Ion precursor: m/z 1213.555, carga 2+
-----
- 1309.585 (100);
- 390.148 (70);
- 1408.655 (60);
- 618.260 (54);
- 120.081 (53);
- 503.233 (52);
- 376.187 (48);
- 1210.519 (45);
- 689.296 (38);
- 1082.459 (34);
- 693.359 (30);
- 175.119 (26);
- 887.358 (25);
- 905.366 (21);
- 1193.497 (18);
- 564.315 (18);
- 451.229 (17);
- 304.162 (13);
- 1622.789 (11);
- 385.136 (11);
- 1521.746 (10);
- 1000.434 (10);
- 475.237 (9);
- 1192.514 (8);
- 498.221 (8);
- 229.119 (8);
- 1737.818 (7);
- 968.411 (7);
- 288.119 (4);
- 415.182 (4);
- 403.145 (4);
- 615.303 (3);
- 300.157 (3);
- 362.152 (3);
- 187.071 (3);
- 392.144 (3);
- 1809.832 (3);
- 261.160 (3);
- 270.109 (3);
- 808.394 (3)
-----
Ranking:
1. C[Pyro-carbamidomethyl]VFLDADTLVVQNC[Carbamidomethyl]DELFER	70%
Precursor neutral mass: 2425.095 Da
Peaks accounted for: y10+ at 1309.585, b3+ at 390.148, y11+ at 1408.655, b5+ at 618.260, imm(F) at 120.081, b4+ at 503.233, int(FLD) at 376.187, y9+ at 1210.519, b6+ at 689.296, y8+ at 1082.459, y5+ at 693.359, y1+ at 175.119, b8-H2O+ at 887.358, b8+ at 905.366, y9-NH3+ at 1193.497, y4+ at 564.315, y3+ at 451.229, y2+ at 304.162, y13+ at 1622.789, y12+ at 1521.746, b9-H2O+ at 1000.434, a4+ at 475.237, y9-H2O+ at 1192.514, int(LD) at 229.119, y14+ at 1737.818, y7+ at 968.411, int(ADT) at 288.119, int(LDAD) at 415.182, int(DADT) at 403.145, int(LDA) at 300.157, a3+ at 362.152, int(DA) at 187.071, int(FL) at 261.160, int(ADT-H2O) at 270.109, y6+ at 808.394

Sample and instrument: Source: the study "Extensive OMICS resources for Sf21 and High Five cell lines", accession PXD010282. Organisms in this study: Spodoptera frugiperda and Trichoplusia ni. Experimental condition: strain: Sf21; material: cells; extract: tryptic peptides, high pH reversed-phase prefractionated; method: MaxQuant Andromeda peak list, HCD FTMS. Peptides were generated by digestion with trypsin. Peaks come from MaxQuant's processed lists, in which most multiply charged fragments are given as 1+.